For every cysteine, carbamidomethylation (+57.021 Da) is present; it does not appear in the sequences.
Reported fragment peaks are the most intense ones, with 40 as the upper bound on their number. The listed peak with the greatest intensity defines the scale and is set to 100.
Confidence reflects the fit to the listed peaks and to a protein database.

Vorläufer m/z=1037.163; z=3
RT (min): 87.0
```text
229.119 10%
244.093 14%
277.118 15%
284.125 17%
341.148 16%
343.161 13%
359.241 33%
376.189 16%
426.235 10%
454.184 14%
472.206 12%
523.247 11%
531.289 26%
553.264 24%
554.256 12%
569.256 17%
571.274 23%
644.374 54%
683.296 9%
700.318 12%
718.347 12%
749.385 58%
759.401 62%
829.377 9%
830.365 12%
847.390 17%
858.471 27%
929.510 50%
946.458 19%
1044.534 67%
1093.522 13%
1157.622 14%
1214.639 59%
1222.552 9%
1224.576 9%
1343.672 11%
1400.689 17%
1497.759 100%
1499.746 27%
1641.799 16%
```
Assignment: EVENVEFVFEVM(ox)GSPGEGIDAVDLGDALR
How sure: 99%
Mods: oxidation on M12; Molecular formula: C135H209N33O49S; Monoisotopic mass: 3108.4598 Da; Intensity explained: 88%; Precursor neutral mass: 3108.467 Da
Ion assignments: y15 = 1497.759; y10 = 1044.534; y7 = 759.401; y12 = 1214.639; y15++ = 749.385; y6 = 644.374; y9 = 929.510; y3 = 359.241; y8 = 858.471; y5 = 531.289; b5-H2O = 553.264; b5 = 571.274; b8 = 946.458; b7 = 847.390; int(PGEGID) = 569.256; int(PGE) = 284.125; int(VEF) = 376.189; y17 = 1641.799; int(PGEG) = 341.148; int(EF) = 277.118; int(EN) = 244.093; y11 = 1157.622; int(VEN) = 343.161; b9 = 1093.522; b6 = 700.318; b4 = 472.206; b7-NH3 = 830.365; y13 = 1343.672; b2 = 229.119; b10 = 1222.552; b6-NH3 = 683.296; b7-H2O = 829.377

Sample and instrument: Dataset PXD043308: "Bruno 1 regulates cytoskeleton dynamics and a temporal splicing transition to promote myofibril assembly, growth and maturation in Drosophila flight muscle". The sample analysed here came from Drosophila melanogaster. Experimental condition: material: flight muscle. Digest: trypsin. The mass spectrometer used was Q Exactive HF, with HCD as the fragmentation method.